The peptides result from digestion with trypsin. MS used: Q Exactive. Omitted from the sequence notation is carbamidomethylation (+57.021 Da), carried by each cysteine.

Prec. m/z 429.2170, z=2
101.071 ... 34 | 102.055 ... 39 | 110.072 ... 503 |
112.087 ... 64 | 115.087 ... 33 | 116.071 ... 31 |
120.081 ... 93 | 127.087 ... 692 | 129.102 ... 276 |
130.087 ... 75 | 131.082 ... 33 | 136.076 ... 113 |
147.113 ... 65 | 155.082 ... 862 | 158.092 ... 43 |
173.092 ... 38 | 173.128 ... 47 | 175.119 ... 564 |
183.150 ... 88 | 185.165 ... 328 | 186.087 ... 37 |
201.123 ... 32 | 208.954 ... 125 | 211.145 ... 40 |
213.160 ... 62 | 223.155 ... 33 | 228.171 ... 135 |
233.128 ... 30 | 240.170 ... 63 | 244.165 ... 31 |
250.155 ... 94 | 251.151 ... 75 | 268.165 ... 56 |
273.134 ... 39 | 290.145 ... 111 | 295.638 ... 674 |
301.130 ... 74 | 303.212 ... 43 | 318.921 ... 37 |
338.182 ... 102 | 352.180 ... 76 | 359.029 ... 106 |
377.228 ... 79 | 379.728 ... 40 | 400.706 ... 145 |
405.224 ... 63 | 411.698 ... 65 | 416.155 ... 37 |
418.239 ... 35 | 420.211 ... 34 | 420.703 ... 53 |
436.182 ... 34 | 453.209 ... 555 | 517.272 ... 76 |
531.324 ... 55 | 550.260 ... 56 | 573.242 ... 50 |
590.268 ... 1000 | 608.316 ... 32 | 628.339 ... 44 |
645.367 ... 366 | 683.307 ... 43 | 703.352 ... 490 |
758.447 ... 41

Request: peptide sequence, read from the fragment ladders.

The neutral mass calculated from the precursor m/z 429.2170 and charge 2+ is 856.419 Da.

Reading from the C-terminal end, the y series starts at water plus a proton (19.018):
y1 175.119: +156.101 = R
y2 290.145: +115.026 = D
y3 453.209: +163.064 = Y
y4 590.268: +137.059 = H
y5 703.352: +113.084 = L/I
Subtract the last y ion from the whole peptide (MH+): 154.07 = a gap that fits G + P (order open)

Reading from the N-terminal end, the b series starts at a proton (1.007):
b2 155.082: +154.075 = a gap that fits G + P (order open)
b3 268.165: +113.083 = L/I
b4 405.224: +137.059 = H
Last b ion to MH+ minus water: 434.19 = a stretch of undetermined residues

Result: {154.075}LHYDR, incomplete where a mass is shown. Read L as L or I.

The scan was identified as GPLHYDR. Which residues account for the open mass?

154.075: GP, 154.074 by calculation
Calculated mass 856.419 Da; observed 856.419 Da.

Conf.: very high
Fragment assignments: 110.072 is imm. H; 112.087 is imm. R-NH3; 127.087 is a2+; 136.076 is imm. Y; 155.082 is b2+; 158.092 is y1-NH3+; 175.119 is y1+; 183.150 is internal-PL-CO; 211.145 is internal-PL; 223.155 is internal-LH-CO; 240.170 is a3+; 250.155 is b3-H2O+; 251.151 is internal-LH; 268.165 is b3+; 273.134 is internal-HY-CO; 290.145 is y2+; 295.638 is y4++; 301.130 is internal-HY; 352.180 is y5++; 377.228 is a4+; 400.706 is y6++; 405.224 is b4+; 416.155 is internal-HYD; 420.211 is parent-H2O++; 420.703 is parent-NH3++; 436.182 is y3-NH3+; 453.209 is y3+; 573.242 is y4-NH3+; 590.268 is y4+; 703.352 is y5+